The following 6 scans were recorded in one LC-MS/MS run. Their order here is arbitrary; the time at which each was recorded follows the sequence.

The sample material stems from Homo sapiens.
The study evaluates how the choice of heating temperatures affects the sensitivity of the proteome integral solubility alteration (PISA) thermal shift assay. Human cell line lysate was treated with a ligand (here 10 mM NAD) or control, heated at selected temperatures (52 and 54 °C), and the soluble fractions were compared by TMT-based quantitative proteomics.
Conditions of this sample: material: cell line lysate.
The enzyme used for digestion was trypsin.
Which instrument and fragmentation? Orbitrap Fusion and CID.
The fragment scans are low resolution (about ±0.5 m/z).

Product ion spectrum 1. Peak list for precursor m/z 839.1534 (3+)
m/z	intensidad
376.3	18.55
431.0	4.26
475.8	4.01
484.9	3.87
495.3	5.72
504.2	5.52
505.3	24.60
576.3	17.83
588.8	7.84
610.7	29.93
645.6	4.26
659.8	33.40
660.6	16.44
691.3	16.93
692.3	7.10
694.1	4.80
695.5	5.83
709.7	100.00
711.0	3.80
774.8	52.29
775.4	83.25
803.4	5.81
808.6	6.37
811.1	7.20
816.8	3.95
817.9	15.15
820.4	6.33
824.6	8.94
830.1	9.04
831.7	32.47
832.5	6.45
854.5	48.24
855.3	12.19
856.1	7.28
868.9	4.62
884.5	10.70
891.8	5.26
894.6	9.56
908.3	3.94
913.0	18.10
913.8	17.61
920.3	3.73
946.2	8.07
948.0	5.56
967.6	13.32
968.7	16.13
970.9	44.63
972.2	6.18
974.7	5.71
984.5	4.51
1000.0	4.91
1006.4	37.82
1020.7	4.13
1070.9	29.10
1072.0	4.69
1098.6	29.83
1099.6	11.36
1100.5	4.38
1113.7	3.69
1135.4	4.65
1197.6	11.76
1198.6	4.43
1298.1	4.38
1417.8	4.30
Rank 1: (+229.16)-K(+229.16)FGVVTEVVMIYDAEK(+229.16)
Probability correct: 99%
Ions assigned:
- y1, 376.3
- y2, 505.3
- y3, 576.3
- y4, 691.3
- y5, 854.5
- y6, 967.6
- y7, 1098.6
- y8, 1197.6
- b5(2+), 495.3
- b7(2+), 610.7
- b8(2+), 659.8
- b9, 1417.8
- b9(2+), 709.7
- b10(2+), 775.4
- b11(2+), 831.7
- b12(2+), 913.0
- b13(2+), 970.9
- b14(2+), 1006.4
- b15(2+), 1070.9
- y4 iso1, 692.3
- y7 iso1, 1099.6
- y8 iso1, 1198.6
Retention time: 57.5 min

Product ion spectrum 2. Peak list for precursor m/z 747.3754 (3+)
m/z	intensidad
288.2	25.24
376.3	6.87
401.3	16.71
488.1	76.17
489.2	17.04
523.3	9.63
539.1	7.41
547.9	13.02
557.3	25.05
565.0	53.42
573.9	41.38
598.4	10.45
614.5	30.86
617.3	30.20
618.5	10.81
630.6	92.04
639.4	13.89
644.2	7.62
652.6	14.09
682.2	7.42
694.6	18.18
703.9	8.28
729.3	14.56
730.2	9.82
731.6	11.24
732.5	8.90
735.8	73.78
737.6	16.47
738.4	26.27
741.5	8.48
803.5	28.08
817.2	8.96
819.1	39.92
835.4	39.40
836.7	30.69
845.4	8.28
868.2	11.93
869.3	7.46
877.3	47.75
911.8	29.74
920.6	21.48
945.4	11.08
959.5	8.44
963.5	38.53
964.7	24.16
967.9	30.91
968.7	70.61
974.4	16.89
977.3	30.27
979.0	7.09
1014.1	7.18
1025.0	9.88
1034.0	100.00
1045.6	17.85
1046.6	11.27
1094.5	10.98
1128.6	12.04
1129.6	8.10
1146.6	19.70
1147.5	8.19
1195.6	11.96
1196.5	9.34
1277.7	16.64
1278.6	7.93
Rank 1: (+229.16)-DVLSSNEATMQSMESLLR
Probability correct: 99%
Ions assigned:
- y2, 288.2
- y3, 401.3
- y5, 617.3
- y7, 835.4
- y8, 963.5
- y9, 1094.5
- y9(2+), 547.9
- y10, 1195.6
- y10(2+), 598.4
- b3, 557.3
- b4, 644.2
- b6, 845.4
- b7, 974.4
- b8, 1045.6
- b9, 1146.6
- b9(2+), 573.9
- b10, 1277.7
- b10(2+), 639.4
- b14(2+), 877.3
- b15(2+), 920.6
- b16(2+), 977.3
- b17(2+), 1034.0
- b9-H2O, 1128.6
- b9-H2O(2+), 565.0
- b10-H2O(2+), 630.6
- b13-H2O(2+), 803.5
- b16-H2O(2+), 967.9
- parent-H2O(3+), 741.5
- y8 iso1, 964.7
- b8 iso1, 1046.6
- b9-H2O iso1, 1129.6
- b9 iso1, 1147.5
- y10 iso1, 1196.5
- b10 iso1, 1278.6
Retention time: 49.3 min

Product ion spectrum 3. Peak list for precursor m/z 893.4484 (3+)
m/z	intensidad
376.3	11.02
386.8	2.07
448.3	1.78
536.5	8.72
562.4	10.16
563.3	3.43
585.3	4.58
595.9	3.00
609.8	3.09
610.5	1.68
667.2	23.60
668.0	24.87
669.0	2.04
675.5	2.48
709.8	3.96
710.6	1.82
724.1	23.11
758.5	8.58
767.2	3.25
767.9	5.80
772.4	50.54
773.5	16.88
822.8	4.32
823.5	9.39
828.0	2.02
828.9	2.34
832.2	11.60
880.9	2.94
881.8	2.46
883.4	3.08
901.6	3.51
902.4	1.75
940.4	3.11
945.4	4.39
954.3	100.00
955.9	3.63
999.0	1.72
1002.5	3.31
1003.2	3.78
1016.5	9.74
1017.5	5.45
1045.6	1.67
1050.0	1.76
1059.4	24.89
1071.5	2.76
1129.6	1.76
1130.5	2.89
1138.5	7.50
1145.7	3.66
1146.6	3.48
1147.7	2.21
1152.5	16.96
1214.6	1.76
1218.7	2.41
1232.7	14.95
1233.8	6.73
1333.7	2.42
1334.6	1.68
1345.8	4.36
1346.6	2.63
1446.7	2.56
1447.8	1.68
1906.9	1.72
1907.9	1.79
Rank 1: (+229.16)-AFHGWNEFDISEDEPLWK(+229.16)
Probability correct: 99%
Ions assigned:
- y1, 376.3
- y2, 562.4
- y3, 675.5
- y4, 772.4
- y4(2+), 386.8
- y5, 901.6
- y6, 1016.5
- y7, 1145.7
- y8, 1232.7
- y9, 1345.8
- b2, 448.3
- b3, 585.3
- b7, 1071.5
- b7(2+), 536.5
- b8, 1218.7
- b8(2+), 609.8
- b9, 1333.7
- b9(2+), 667.2
- b10, 1446.7
- b10(2+), 724.1
- b11(2+), 767.9
- b12(2+), 832.2
- b14, 1906.9
- b14(2+), 954.3
- b15(2+), 1002.5
- b16(2+), 1059.4
- b17(2+), 1152.5
- b11-H2O(2+), 758.5
- y2 iso1, 563.3
- y4 iso1, 773.5
- y5 iso1, 902.4
- y6 iso1, 1017.5
- y8 iso1, 1233.8
- b9 iso1, 1334.6
- y9 iso1, 1346.6
- b10 iso1, 1447.8
- b14 iso1, 1907.9
Retention time: 51.0 min

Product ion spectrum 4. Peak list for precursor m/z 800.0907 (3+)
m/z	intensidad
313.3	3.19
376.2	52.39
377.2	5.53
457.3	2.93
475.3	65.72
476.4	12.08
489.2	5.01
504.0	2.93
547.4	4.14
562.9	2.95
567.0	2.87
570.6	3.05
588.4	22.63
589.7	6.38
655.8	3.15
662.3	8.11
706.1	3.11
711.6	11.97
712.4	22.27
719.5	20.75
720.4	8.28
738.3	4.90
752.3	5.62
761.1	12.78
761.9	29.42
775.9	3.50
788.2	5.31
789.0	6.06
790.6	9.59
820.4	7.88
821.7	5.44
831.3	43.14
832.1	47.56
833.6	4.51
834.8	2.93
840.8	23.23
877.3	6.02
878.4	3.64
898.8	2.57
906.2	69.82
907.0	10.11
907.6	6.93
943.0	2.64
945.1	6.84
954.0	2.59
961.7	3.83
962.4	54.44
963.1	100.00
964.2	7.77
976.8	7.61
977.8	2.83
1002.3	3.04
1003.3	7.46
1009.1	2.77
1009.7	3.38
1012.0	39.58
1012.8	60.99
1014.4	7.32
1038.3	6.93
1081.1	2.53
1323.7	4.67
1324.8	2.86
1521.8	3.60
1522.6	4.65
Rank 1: (+229.16)-DGGTFISDADDVVSAMIVK(+229.16)
Probability correct: 99%
Ions assigned:
- y1, 376.2
- y2, 475.3
- y3, 588.4
- y4, 719.5
- y5, 790.6
- b6, 820.4
- b7, 907.6
- b9(2+), 547.4
- b11(2+), 662.3
- b12(2+), 711.6
- b13, 1521.8
- b13(2+), 761.9
- b15(2+), 840.8
- b16(2+), 906.2
- b17(2+), 962.4
- b18(2+), 1012.0
- y2-H2O, 457.3
- b15-H2O(2+), 831.3
- y1 iso1, 377.2
- y2 iso1, 476.4
- y4 iso1, 720.4
Retention time: 67.0 min

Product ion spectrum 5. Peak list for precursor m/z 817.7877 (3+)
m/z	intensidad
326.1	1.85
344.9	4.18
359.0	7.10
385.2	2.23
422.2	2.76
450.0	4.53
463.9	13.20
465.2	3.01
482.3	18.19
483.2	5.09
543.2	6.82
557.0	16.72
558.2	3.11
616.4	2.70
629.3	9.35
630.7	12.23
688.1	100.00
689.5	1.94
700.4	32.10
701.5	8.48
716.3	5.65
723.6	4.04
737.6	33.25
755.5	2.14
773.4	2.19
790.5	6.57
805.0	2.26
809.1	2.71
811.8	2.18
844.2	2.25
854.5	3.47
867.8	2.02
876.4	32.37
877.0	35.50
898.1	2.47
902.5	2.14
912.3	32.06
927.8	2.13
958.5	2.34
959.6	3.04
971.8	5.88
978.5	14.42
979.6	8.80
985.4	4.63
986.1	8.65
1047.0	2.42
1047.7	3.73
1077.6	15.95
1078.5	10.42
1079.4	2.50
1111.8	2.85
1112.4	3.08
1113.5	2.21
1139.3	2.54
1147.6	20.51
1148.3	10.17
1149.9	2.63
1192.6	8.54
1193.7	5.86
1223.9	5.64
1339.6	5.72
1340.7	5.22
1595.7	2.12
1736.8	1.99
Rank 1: (+229.16)-EK(+229.16)PLWFDVYDAFPPLR
Probability correct: 99%
Ions assigned:
- y3, 385.2
- y4, 482.3
- y5, 629.3
- y6, 700.4
- y8, 978.5
- y9, 1077.6
- y10, 1192.6
- y11, 1339.6
- y15(2+), 1047.0
- b2, 716.3
- b4(2+), 463.9
- b5(2+), 557.0
- b6(2+), 630.7
- b7(2+), 688.1
- b8(2+), 737.6
- b10(2+), 876.4
- b11(2+), 912.3
- b12(2+), 985.4
- b15(2+), 1139.3
- y4-NH3, 465.2
- y4 iso1, 483.2
- y6 iso1, 701.5
- y8 iso1, 979.6
- y9 iso1, 1078.5
- y10 iso1, 1193.7
- y11 iso1, 1340.7
Retention time: 64.3 min

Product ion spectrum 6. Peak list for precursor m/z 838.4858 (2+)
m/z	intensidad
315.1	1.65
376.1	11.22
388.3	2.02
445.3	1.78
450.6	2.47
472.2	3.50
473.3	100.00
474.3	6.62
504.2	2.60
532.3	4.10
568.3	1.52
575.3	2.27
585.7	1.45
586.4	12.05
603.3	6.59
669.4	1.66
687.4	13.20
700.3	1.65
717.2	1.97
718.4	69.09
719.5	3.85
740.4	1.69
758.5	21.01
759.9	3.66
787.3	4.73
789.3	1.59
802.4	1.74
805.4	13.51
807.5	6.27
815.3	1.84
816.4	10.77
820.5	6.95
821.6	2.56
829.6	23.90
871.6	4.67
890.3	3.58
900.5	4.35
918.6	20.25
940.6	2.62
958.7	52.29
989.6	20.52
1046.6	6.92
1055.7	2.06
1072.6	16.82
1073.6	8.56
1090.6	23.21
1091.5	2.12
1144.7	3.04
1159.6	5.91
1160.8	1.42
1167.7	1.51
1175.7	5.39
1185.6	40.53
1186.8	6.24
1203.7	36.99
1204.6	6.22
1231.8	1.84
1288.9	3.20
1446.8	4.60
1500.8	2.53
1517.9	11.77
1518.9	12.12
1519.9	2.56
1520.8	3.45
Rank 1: (+229.16)-GTGSADSIATLPK(+229.16)
Probability correct: 99%
Ions assigned:
- y1, 376.1
- y2, 473.3
- y3, 586.4
- y4, 687.4
- y5, 758.5
- y6, 871.6
- y7, 958.7
- y9, 1144.7
- b2, 388.3
- b3, 445.3
- b4, 532.3
- b5, 603.3
- b6, 718.4
- b7, 805.4
- b8, 918.6
- b9, 989.6
- b10, 1090.6
- b11, 1203.7
- y7-H2O, 940.6
- y8-H2O, 1055.7
- b7-H2O, 787.3
- b8-H2O, 900.5
- b10-H2O, 1072.6
- b11-H2O, 1185.6
- a4, 504.2
- a5, 575.3
- a11, 1175.7
- parent-H2O(2+), 829.6
- y2 iso1, 474.3
- b6 iso1, 719.5
- b10 iso1, 1091.5
- b11-H2O iso1, 1186.8
- b11 iso1, 1204.6
Retention time: 15.9 min